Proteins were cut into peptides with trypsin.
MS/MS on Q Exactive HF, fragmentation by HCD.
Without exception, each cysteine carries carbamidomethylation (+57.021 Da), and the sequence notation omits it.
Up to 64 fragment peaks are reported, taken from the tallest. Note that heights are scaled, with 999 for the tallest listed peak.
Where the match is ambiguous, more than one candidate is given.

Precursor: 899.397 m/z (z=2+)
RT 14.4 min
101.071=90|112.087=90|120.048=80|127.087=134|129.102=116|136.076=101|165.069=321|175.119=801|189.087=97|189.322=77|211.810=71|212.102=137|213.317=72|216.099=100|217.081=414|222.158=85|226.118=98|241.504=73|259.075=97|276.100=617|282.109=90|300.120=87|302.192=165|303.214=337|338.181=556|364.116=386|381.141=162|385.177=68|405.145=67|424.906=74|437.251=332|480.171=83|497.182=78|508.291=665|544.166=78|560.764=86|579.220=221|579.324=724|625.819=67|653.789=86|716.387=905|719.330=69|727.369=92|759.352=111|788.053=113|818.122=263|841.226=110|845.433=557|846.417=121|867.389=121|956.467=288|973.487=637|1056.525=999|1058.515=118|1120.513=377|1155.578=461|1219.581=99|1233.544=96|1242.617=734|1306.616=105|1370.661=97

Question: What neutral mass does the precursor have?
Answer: 1796.779 Da; that is (m/z − 1.00728) times 2.

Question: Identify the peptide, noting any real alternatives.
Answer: SEM(+15.99)QSVM(+15.99)QEHAAVYR
Reliability: 0.99
Other contenders: none

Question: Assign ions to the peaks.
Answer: 101.071 = imm. Q; 112.087 = imm. R-NH3; 136.076 = imm. Y; 175.119 = y_1; 189.087 = a_2; 216.099 = int(QS); 217.081 = b_2; 276.100 = int(M(+15.99)Q); 300.120 = b_3-CH4SO; 338.181 = y_2; 364.116 = b_3; 405.145 = int(EM(+15.99)Q); 437.251 = y_3; 508.291 = y_4; 560.764 = y_9++; 579.324 = y_5; 716.387 = y_6; 845.433 = y_7; 956.467 = y_8-NH3; 973.487 = y_8; 1056.525 = y_9-CH4SO; 1120.513 = y_9; 1219.581 = y_10; 1242.617 = y_11-CH4SO; 1306.616 = y_11

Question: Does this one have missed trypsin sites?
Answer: Count: 0.

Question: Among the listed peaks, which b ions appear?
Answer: b2 and b3.

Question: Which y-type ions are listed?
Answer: y1, y2, y3, y4, y5, y6, y7, y8, y9, y10 and y11.

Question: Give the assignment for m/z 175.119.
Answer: The peak at m/z 175.119 comes from y_1, that is, the last residue (R), charge 1+.